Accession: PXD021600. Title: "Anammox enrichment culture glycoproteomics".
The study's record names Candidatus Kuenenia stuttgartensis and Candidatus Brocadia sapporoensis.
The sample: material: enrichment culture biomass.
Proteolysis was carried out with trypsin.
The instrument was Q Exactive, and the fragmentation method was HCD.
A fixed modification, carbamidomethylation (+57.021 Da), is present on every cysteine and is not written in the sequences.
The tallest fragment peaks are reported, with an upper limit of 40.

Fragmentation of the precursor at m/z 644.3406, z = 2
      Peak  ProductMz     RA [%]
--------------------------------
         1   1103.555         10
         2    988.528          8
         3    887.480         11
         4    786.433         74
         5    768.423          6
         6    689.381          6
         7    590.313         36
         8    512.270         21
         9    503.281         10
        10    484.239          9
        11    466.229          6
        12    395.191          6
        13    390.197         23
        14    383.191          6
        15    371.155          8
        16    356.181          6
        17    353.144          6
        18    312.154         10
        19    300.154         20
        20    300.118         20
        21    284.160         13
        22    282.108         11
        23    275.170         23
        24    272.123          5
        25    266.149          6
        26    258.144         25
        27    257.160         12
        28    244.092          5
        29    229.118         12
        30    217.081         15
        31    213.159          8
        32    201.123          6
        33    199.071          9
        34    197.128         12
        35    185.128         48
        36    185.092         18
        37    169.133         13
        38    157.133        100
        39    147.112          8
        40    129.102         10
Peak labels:
m/z 129.102: y1-H2O
m/z 147.112: y1
m/z 157.133: a2
m/z 169.133: int PV-CO
m/z 185.128: b2
m/z 197.128: int PV
m/z 199.071: int DT-H2O
m/z 201.123: int SL
m/z 217.081: int DT
m/z 229.118: int LD
m/z 244.092: int DQ
m/z 257.160: y2-H2O
m/z 258.144: y2-NH3
m/z 266.149: int PVS-H2O
m/z 275.170: y2
m/z 284.160: int PVS
m/z 300.154: b3
m/z 383.191: b4-H2O
m/z 390.197: y3
m/z 484.239: b5-H2O
m/z 503.281: y4
m/z 512.270: int PVSLD
m/z 590.313: y5
m/z 689.381: y6
m/z 768.423: y7-H2O
m/z 786.433: y7
m/z 887.480: y8
m/z 988.528: y9
m/z 1103.555: y10
First choice: ALDTTPVSLDQK
Reliability: very high
Lower-ranked matches: n/a
PTMs: none | Chemical formula: C55H94N14O21 | Theoretical neutral mass: 1286.6718 Da | Bond coverage: 10 of 11 | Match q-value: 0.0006 | Order taken from the database: A1-L2